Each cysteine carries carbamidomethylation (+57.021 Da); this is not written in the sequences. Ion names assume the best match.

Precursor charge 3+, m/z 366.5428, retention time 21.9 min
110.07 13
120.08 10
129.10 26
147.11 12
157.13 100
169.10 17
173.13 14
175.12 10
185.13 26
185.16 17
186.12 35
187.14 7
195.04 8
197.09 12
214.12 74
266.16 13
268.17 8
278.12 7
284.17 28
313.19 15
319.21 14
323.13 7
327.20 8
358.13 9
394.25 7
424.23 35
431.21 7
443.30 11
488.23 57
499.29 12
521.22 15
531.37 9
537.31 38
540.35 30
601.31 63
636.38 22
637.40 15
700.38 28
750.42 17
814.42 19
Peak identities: y1 147.11; y2 284.17; y3 431.21; y4 488.23; y5 601.31; y6 700.38; y7 814.42; b2 185.13; y1-H2O 129.10; y2-H2O 266.16; y4-CH4SO 424.23; y5-CH4SO 537.31; y6-CH4SO 636.38; y7-CH4SO 750.42; a2 157.13; internal VN-CO 186.12; internal VN 214.12; internal VNV 313.19; internal IVN 327.20; H immonium 110.07
Sequence: AIVNVIGM[Oxidation]HK, 0.99
Molecular formula: C48H84N14O13S; Theoretical neutral mass: 1096.6063 Da; Precursor error: +0.2 ppm; Intensity explained: 73%; Cleavages seen: 8 of 9; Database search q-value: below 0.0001; Protein match: Splicing factor 3B subunit 1 (SF3B1, O75533); Order not fixed by the main ion series: A1-I2

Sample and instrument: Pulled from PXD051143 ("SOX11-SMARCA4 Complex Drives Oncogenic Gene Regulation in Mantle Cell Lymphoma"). Sample from Homo sapiens. The sample: strain: JVM2; material: nuclear protein extract; genotype: BioID2 only (control); treatment: doxycycline 0.1 ug/mL and biotin 50 uM; time: 24 h; extract: streptavidin pull-down of biotinylated proteins. Proteins were digested with trypsin. Instrument: Orbitrap Fusion Lumos; fragmentation: HCD.